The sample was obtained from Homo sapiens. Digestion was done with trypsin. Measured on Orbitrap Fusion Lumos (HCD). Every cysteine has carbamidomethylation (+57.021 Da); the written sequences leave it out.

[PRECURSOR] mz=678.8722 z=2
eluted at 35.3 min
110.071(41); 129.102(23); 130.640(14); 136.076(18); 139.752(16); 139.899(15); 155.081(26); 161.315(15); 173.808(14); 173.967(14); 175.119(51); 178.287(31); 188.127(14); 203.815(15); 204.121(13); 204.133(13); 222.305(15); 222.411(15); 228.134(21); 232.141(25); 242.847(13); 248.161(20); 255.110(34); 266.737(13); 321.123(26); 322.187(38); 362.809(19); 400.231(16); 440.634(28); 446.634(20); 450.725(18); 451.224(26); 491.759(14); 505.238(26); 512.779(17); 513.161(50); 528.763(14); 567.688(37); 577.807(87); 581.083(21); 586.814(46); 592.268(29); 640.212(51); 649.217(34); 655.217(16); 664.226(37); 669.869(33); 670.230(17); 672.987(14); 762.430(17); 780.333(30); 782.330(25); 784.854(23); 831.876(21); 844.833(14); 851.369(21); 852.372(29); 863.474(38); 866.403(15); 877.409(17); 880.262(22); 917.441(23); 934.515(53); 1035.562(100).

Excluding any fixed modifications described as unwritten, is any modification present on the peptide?
No, none to report.

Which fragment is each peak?
y1 +R = 175.12, y6 = 762.43, y7 +T = 863.47, y8 +A = 934.52, y9 +T = 1035.56, y10++ +H = 586.81, b3 +ALH = 322.19, y10-H2O++ = 577.81, parent-H2O++ = 669.87, imm H = 110.07

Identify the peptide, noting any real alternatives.
ALHTATFQALQR (0.99)

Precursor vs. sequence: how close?
Expected m/z 678.8728; deviation -0.8 ppm.

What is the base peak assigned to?
The ion at m/z 1035.562 is y9, corresponding to the last 9 residues (TATFQALQR), charge 1+.

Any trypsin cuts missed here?
No.